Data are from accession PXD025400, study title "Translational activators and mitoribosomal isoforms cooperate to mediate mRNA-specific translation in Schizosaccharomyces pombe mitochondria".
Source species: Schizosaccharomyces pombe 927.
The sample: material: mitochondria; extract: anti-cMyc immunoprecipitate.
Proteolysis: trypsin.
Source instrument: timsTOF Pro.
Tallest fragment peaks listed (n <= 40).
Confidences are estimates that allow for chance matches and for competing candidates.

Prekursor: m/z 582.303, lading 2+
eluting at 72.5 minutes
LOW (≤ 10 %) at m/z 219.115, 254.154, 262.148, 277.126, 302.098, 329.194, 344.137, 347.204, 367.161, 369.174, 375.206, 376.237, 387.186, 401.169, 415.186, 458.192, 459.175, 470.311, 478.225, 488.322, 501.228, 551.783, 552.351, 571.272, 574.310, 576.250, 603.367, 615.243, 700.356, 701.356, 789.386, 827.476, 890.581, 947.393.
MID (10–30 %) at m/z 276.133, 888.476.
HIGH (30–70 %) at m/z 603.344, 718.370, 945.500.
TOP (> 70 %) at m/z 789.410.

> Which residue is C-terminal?
Arginine, i.e. R.

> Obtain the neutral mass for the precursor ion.
1162.591 Da, obtained as 2 × (m/z − 1.00728).

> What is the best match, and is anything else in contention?
AFGVADDILSR, 99%

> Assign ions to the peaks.
262.148 is y2 | 488.322 is y4 | 603.344 is y5 | 718.370 is y6 | 789.410 is y7 | 888.476 is y8 | 945.500 is y9 | 219.115 is b2 | 276.133 is b3 | 375.206 is b4 | 789.386 is b8 | 470.311 is y4-H2O | 700.356 is y6-H2O | 701.356 is y6-NH3 | 302.098 is internal ADD | 401.169 is internal VADD